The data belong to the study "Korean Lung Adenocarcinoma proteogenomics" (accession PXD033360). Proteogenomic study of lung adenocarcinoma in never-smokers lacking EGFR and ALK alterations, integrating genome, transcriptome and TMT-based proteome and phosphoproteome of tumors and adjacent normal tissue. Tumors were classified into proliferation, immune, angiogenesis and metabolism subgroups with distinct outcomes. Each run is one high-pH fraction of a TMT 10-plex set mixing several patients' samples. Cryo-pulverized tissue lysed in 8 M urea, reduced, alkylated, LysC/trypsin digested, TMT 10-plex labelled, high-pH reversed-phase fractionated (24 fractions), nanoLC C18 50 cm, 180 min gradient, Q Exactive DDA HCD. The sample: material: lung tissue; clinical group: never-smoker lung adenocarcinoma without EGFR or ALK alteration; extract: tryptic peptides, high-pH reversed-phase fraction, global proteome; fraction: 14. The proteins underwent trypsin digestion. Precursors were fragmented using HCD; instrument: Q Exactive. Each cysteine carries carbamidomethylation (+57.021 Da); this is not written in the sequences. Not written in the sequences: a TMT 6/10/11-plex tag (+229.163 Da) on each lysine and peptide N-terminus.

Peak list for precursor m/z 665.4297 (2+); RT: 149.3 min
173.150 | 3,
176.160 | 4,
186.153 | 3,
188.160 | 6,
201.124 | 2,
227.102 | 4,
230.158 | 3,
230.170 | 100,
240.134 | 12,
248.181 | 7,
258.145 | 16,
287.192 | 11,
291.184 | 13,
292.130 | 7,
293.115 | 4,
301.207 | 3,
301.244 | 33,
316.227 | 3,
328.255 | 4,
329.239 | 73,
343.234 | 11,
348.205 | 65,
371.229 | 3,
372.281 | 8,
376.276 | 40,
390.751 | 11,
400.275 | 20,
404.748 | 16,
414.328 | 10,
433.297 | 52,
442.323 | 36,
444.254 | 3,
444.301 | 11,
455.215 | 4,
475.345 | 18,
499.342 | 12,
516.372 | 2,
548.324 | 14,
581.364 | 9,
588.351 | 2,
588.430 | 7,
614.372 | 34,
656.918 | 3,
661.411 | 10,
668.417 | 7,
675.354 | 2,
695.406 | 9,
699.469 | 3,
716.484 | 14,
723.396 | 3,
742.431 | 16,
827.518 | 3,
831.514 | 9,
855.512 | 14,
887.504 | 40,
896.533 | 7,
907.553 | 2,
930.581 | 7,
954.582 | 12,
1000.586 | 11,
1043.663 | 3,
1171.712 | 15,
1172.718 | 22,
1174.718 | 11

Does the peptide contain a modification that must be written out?
None to report.

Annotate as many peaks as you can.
[(376.276, "y1 +K"), (475.345, "y2 +V"), (588.430, "y3 +L"), (716.484, "y4 +Q"), (831.514, "y5 +D"), (930.581, "y6 +V"), (1043.663, "y7 +L"), (287.192, "b1 +G"), (400.275, "b2 +L"), (499.342, "b3 +V"), (614.372, "b4 +D"), (742.431, "b5 +Q"), (855.512, "b6 +L"), (954.582, "b7 +V"), (699.469, "y4-NH3"), (372.281, "a2"), (827.518, "a6"), (656.918, "precursor-NH3^2"), (230.170, "tag ion")]

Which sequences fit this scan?
GLVDQLVK
Conf.: 0.99

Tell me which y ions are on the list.
y1, y2, y3, y4, y5, y6 and y7.

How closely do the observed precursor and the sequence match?
Using the theoretical m/z of 665.4289, one obtains an error of +1.1 ppm.